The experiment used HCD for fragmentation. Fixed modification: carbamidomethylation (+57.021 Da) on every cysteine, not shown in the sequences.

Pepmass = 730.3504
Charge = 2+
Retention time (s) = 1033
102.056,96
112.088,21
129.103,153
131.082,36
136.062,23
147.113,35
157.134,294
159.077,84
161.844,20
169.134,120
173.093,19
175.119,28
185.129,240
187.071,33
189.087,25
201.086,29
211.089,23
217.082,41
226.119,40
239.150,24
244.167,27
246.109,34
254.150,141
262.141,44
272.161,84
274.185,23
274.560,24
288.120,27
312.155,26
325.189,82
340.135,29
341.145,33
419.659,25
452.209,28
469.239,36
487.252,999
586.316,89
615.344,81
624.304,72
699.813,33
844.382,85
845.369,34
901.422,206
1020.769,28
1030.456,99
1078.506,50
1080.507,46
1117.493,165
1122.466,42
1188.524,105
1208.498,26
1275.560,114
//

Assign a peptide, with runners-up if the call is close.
{"ALSASEGEEVPQDK": "99%"}

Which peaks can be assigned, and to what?
102.06: Imm-E, 129.10: y1-H2O+, 131.08: internal SA-CO, 147.11: y1+, 157.13: a2+, 159.08: internal SA, 185.13: b2+, 187.07: internal EG, 189.09: internal SE-CO, 217.08: internal SE, 226.12: internal PQ, 244.17: a3+, 246.11: internal SAS, 254.15: b3-H2O+, 262.14: y2+, 272.16: b3+, 288.12: internal ASE, 325.19: b4-H2O+, 341.15: internal PQD, 469.24: y4-H2O+, 487.25: y4+, 586.32: y5+, 901.42: y8+, 1030.46: y9+, 1117.49: y10+, 1188.52: y11+, 1275.56: y12+

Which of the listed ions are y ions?
y1, y2, y4, y5, y8, y9, y10, y11 and y12.

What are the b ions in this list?
b2 and b3.